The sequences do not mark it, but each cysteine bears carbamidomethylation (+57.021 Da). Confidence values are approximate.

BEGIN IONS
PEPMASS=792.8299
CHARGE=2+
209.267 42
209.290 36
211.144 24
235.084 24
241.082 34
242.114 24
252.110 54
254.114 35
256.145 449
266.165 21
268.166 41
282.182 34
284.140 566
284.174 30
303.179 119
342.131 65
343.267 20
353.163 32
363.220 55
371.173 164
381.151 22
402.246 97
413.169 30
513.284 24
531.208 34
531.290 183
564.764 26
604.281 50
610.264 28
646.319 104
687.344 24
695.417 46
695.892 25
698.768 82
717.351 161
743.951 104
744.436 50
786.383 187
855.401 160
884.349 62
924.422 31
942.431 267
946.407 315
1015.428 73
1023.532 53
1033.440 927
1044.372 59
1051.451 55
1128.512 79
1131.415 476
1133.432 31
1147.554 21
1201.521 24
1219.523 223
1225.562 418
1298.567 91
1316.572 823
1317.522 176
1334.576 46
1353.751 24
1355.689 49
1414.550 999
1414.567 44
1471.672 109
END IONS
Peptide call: GLPWSCS[Phospho]ADEVQR
Assignment confidence: very high, 99%
Precursor error: +0.8 ppm
Matched intensity: 70%
Neutral mass: 1583.645 Da
Assigned peaks: [(211.144, "int(LP)"), (256.145, "int(PW-CO)"), (268.166, "b3"), (284.140, "int(PW)"), (303.179, "y2"), (353.163, "int(PWS-H2O)"), (371.173, "int(PWS)"), (402.246, "y3"), (513.284, "y4-H2O"), (531.290, "y4"), (610.264, "y10-H3PO4++"), (646.319, "y5"), (698.768, "y11-H2O++"), (717.351, "y6"), (786.383, "y7-H3PO4"), (884.349, "y7"), (946.407, "y8-H3PO4"), (1033.440, "y9-H3PO4"), (1044.372, "y8"), (1131.415, "y9"), (1219.523, "y10-H3PO4"), (1316.572, "y11-H3PO4"), (1414.550, "y11")]

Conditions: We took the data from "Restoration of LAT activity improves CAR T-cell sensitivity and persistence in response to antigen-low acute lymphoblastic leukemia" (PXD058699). The material is from Homo sapiens. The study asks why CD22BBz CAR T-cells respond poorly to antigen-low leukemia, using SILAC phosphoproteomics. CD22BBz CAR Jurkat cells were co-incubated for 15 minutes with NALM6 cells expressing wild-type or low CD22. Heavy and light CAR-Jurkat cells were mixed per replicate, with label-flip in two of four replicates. Cleavage enzyme: trypsin. Run on Q Exactive HF-X. Processing: isotope clusters collapsed and converted to charge 1; other peaks left as measured.